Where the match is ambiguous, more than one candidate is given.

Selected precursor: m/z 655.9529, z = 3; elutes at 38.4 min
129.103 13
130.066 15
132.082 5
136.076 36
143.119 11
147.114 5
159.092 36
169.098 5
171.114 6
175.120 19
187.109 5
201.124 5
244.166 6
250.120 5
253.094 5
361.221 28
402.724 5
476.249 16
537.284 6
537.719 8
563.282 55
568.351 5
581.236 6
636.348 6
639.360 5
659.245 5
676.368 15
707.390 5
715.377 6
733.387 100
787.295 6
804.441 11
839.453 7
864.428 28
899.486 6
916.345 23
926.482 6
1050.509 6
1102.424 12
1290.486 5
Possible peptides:
#1 GDYADHQQ(deam)WMGLSDSVR (more likely than not, 75%)
#2 GDYADHQ(deam)QWMGLSDSVR (less likely, 20%)
Positional isomers that this scan does not fully resolve.
Neutral mass: 1964.837 Da
Fragment matches (first sequence): y1 at 175.120, y3 at 361.221, y4 at 476.249, y5 at 563.282, y6 at 676.368, y7 at 733.387, y8 at 864.428, y9 at 1050.509, b6 at 659.245, b7 at 787.295, b8 at 916.345, b9 at 1102.424, b11 at 1290.486, y7-18 at 715.377, int. GL-28 at 143.119, int. SV-18 at 169.098, int. GL at 171.114, int. SV at 187.109, int. LS at 201.124, int. DH at 253.094, imm. Y at 136.076, imm. W at 159.092

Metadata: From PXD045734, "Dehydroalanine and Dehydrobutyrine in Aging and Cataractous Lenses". Material from Homo sapiens was analysed. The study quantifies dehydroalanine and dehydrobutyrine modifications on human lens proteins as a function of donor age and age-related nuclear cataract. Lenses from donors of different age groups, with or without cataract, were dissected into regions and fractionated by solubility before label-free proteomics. Digest: trypsin. Data were collected with HCD fragmentation on Q Exactive.